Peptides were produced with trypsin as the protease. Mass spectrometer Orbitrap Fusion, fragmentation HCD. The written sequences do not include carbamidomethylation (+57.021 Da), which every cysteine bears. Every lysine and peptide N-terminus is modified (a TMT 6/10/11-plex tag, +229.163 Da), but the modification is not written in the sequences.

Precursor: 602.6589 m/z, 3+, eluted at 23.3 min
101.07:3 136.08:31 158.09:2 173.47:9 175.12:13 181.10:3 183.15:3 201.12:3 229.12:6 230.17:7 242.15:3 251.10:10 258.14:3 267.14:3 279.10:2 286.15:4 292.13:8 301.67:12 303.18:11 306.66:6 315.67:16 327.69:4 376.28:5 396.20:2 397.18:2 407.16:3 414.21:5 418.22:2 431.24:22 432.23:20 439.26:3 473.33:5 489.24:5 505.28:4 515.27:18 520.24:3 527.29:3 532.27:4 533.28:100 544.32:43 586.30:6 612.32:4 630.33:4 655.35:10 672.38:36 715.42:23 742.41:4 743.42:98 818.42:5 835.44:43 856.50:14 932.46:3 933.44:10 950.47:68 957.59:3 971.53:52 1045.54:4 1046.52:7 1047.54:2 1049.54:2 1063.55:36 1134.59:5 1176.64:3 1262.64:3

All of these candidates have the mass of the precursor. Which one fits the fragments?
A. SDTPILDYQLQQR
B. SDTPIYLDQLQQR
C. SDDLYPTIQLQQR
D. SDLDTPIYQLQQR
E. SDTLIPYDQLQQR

Option A. Ion matches (b and y): 18 for A, 14 for B, 8 for C, 11 for D and 12 for E.

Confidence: 0.99
Peak annotations: 101.07 [immonium Q], 136.08 [immonium Y], 158.09 [y1-NH3], 175.12 [y1], 201.12 [internal LD-CO], 229.12 [internal LD], 230.17 [whole tag], 242.15 [internal QL], 251.10 [internal DY-CO], 279.10 [internal DY], 286.15 [y2-NH3], 292.13 [internal YQ], 303.18 [y2], 407.16 [internal DYQ], 418.22 [y6++], 431.24 [y3], 432.23 [b2], 439.26 [internal PILD], 505.28 [a3], 515.27 [b3-H2O], 520.24 [internal LDYQ], 527.29 [y4-NH3], 533.28 [b3], 544.32 [y4], 612.32 [b4-H2O], 630.33 [b4], 655.35 [y5-NH3], 672.38 [y5], 715.42 [a5], 743.42 [b5], 818.42 [y6-NH3], 835.44 [y6], 856.50 [b6], 932.46 [y7-H2O], 933.44 [y7-NH3], 950.47 [y7], 971.53 [b7], 1045.54 [y8-H2O], 1046.52 [y8-NH3], 1063.55 [y8], 1134.59 [b8], 1176.64 [y9], 1262.64 [b9]